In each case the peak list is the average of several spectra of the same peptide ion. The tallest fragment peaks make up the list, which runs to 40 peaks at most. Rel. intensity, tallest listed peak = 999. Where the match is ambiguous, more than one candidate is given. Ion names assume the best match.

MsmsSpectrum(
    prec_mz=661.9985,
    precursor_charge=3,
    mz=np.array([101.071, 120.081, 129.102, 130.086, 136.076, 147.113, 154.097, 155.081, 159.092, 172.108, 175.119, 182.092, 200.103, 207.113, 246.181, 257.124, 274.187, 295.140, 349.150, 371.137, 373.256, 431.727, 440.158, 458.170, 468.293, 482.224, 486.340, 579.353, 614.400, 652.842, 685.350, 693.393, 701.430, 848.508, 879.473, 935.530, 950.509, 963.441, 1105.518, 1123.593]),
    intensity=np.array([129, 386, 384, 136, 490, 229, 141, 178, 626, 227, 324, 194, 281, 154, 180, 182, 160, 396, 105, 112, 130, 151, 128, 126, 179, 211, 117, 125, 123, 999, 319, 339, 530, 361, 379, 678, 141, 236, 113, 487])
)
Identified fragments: 147.113 [y1 +K]; 246.181 [y2 +V]; 579.353 [y5 +SFV]; 693.393 [y6 +N]; 879.473 [y7 +W]; 950.509 [y8 +A]; 685.350 [b7]; 963.441 [b9 +YD]; 482.224 [b9(2+)]; 1105.518 [b11 +AA]; 129.102 [y1-18]; 130.086 [y1-17]; 431.727 [y7-17(2+)]; 101.071 [a2]; 349.150 [NSF internal]; 120.081 [imm(F)]; 136.076 [imm(Y)]; 159.092 [imm(W)]
Likeliest peptide: AGIKGEEYDAAWNSFVVK (confidence 0.90)
Mods: none
Elemental formula: C91H134N22O28
Bond coverage: 8 of 17
Stretches of unproven order: A1-E7, Y8-D9, S14-V16

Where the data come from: This sample is of Escherichia coli origin. Fragmentation: HCD.